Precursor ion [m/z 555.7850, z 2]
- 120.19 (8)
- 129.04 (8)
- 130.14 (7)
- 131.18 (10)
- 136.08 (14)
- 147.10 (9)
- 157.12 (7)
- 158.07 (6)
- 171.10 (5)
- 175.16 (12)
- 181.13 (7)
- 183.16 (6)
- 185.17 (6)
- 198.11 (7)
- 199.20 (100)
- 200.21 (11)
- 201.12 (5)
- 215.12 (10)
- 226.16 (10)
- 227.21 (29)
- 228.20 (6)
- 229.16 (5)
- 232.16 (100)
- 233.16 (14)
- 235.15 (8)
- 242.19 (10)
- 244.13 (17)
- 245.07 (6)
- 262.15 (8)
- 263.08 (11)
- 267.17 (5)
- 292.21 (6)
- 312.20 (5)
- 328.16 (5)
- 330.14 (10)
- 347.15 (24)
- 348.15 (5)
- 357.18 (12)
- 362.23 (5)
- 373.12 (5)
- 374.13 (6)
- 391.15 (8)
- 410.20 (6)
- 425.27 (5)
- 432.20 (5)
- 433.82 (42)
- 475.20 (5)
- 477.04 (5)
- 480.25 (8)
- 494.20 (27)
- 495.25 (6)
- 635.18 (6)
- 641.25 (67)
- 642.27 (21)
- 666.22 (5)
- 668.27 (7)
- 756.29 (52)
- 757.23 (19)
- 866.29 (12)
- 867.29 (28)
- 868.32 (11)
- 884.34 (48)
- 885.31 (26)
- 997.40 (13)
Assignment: ILTAALT[Phospho]CPK, probability 99%
Chemical formula: C46H84N11O16PS
Calculated monoisotopic mass: 1109.5556 Da
Error: -0.1 ppm
Explained intensity: 48%
Protein: DENN domain-containing protein 4C (Dennd4c, A6H8H2)
Location: 1076-1085
Observed mass: 1109.555 Da
Residues the ladder does not order: L6-T7
Peak labels:
- 120.19 (8) = ?
- 129.04 (8) = y1-H2O+
- 130.14 (7) = ?
- 131.18 (10) = ?
- 136.08 (14) = ?
- 147.10 (9) = y1+
- 157.12 (7) = ?
- 158.07 (6) = ?
- 171.10 (5) = ?
- 175.16 (12) = ?
- 181.13 (7) = ?
- 183.16 (6) = ?
- 185.17 (6) = ?
- 198.11 (7) = ?
- 199.20 (100) = a2+
- 200.21 (11) = ?
- 201.12 (5) = ?
- 215.12 (10) = ?
- 226.16 (10) = y2-H2O+
- 227.21 (29) = b2+
- 228.20 (6) = ?
- 229.16 (5) = ?
- 232.16 (100) = ?
- 233.16 (14) = ?
- 235.15 (8) = ?
- 242.19 (10) = ?
- 244.13 (17) = y2+
- 245.07 (6) = ?
- 262.15 (8) = ?
- 263.08 (11) = ?
- 267.17 (5) = ?
- 292.21 (6) = ?
- 312.20 (5) = ?
- 328.16 (5) = b3+
- 330.14 (10) = y3-NH3+
- 347.15 (24) = y3+
- 348.15 (5) = ?
- 357.18 (12) = ?
- 362.23 (5) = ?
- 373.12 (5) = ?
- 374.13 (6) = ?
- 391.15 (8) = ?
- 410.20 (6) = ?
- 425.27 (5) = ?
- 432.20 (5) = ?
- 433.82 (42) = y8-H2O++ or b9-H3PO4++
- 475.20 (5) = ?
- 477.04 (5) = ?
- 480.25 (8) = ?
- 494.20 (27) = ?
- 495.25 (6) = ?
- 635.18 (6) = ?
- 641.25 (67) = y5+
- 642.27 (21) = y5+ 13C
- 666.22 (5) = ?
- 668.27 (7) = ?
- 756.29 (52) = ?
- 757.23 (19) = ?
- 866.29 (12) = y8-H2O+ or b9-H3PO4+
- 867.29 (28) = b8+ or y8-NH3+
- 868.32 (11) = ?
- 884.34 (48) = y8+
- 885.31 (26) = y8+ 13C
- 997.40 (13) = y9+

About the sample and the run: The sample was obtained from Mus musculus. Data acquired on Orbitrap Fusion Lumos. Fragments were measured at unit resolution, so match them within 0.5 m/z.